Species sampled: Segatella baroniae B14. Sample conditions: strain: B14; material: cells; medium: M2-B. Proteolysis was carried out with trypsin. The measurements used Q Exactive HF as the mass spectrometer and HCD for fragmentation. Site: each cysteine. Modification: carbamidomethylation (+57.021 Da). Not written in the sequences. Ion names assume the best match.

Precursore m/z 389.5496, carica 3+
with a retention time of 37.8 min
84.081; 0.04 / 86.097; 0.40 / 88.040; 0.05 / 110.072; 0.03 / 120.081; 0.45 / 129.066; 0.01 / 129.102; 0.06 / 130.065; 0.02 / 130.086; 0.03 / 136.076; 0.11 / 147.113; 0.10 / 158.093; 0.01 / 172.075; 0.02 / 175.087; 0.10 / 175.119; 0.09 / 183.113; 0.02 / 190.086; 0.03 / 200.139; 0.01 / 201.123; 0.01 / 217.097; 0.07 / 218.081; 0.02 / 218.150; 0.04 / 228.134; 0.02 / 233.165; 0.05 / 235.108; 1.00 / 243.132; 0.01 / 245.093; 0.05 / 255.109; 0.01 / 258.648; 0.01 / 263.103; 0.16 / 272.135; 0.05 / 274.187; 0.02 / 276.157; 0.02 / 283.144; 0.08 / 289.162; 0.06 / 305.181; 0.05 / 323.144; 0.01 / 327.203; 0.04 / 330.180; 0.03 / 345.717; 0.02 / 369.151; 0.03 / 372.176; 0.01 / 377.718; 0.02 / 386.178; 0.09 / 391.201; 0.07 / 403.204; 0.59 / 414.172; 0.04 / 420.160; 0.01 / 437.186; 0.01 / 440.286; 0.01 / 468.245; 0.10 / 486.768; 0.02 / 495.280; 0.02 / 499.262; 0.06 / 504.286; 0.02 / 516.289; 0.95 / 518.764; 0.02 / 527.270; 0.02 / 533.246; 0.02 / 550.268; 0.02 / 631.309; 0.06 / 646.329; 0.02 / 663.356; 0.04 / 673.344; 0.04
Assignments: 147.11 y(1)+ +K | 391.20 y(3)+ +PM(ox) | 504.29 y(4)+ +L | 377.72 y(6)++ +HI | 228.13 b(2)+ +LN | 550.27 b(5)+ +GQH | 663.36 b(6)+ +I | 129.10 y(1)-H2O+ | 130.09 y(1)-NH3+ | 327.20 y(3)-CH4SO+ | 440.29 y(4)-CH4SO+ | 345.72 y(6)-CH4SO++ | 518.76 y(9)-NH3++ | 533.25 b(5)-NH3+ | 646.33 b(6)-NH3+ | 200.14 a(2)+ | 84.08 immonium K-NH3 | 86.10 immonium L/I | 110.07 immonium H
Best match: LNGQHILPM(ox)K
Probability correct: 90%
Other contenders: -
Formula: C51H87N15O14S
Calculated mass: 1165.6278 Da
Explained intensity: 17%
Backbone bonds with an ion: 6 of 9
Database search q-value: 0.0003
Measured neutral mass: 1165.627 Da